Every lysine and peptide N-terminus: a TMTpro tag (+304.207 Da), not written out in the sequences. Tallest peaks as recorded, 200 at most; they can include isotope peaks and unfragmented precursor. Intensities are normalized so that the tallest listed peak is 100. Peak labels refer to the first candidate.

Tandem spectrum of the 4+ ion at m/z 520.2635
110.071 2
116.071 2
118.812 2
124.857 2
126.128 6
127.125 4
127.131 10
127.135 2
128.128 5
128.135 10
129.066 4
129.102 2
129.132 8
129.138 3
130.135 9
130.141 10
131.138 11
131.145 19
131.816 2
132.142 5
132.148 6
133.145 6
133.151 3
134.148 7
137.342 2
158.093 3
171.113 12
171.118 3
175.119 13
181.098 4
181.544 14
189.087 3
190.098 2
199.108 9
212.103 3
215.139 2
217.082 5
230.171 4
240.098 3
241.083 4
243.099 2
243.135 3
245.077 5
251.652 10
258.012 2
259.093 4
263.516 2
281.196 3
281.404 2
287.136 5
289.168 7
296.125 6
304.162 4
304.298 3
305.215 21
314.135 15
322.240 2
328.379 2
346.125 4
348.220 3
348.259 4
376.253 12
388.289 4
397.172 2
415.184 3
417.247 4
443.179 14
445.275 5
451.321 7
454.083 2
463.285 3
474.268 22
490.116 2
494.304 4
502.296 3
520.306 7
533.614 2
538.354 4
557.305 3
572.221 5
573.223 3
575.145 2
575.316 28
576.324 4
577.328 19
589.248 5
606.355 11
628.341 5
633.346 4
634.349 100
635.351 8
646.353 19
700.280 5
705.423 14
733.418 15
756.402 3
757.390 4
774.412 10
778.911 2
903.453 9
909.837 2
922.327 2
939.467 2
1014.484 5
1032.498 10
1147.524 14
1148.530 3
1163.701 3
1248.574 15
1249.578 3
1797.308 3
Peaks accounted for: 126.128 [reporter]; 127.125 [reporter]; 127.131 [reporter]; 127.135 [reporter]; 128.128 [reporter]; 128.135 [reporter]; 129.132 [reporter]; 129.138 [reporter]; 130.135 [reporter]; 130.141 [reporter]; 131.138 [reporter]; 131.145 [reporter]; 132.142 [reporter]; 132.148 [reporter]; 133.145 [reporter]; 133.151 [reporter]; 134.148 [reporter]; 158.093 [y1-NH3]; 171.113 [internal GL]; 175.119 [y1]; 181.098 [internal PT-H2O]; 189.087 [internal TD-CO]; 199.108 [internal PT]; 215.139 [internal LE-CO]; 217.082 [internal TD]; 241.083 [internal EE-H2O]; 243.135 [internal LE]; 245.077 [internal DE]; 259.093 [internal EE]; 287.136 [y2-NH3]; 296.125 [internal PTD-H2O]; 304.162 [y2]; 305.215 [whole tag]; 314.135 [internal PTD]; 346.125 [internal TDE]; 348.259 [a1]; 376.253 [b1]; 417.247 [y3]; 443.179 [internal PTDE]; 445.275 [b2-H2O]; 463.285 [b2]; 474.268 [y4]; 502.296 [b3-H2O]; 557.305 [y5-H2O]; 572.221 [internal PTDEE]; 573.223 [internal PTDEE M+1]; 575.316 [y5]; 576.324 [y5 M+1]; 577.328 [b4]; 606.355 [a5]; 628.341 [y6-H2O]; 634.349 [b5]; 635.351 [b5 M+1]; 646.353 [y6]; 700.280 [internal PTDEEQ]; 705.423 [a6]; 733.418 [b6]; 756.402 [y7-H2O]; 757.390 [y7-NH3]; 774.412 [y7]; 903.453 [y8]; 1014.484 [y9-H2O]; 1032.498 [y9]; 1147.524 [y10]; 1148.530 [y10 M+1]; 1248.574 [y11]; 1249.578 [y11 M+1]
Peptide candidates: {"ASGGGVPTDEEQATGLER": 0.99}
Calculated mass: 2077.0248 Da
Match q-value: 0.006
Observed mass: 2077.025 Da
Specificity: one end was not made by the enzyme
Order not shown by the fragments: none

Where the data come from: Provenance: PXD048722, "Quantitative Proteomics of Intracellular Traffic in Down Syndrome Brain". Taxonomy: Mus musculus. Sample conditions: strain: Ts65Dn x B6C3F1 offspring; material: cerebral cortex synaptic fraction; extract: Triton-insoluble synaptic fraction. The protease here was trypsin. Mass spectrometer: Orbitrap Fusion.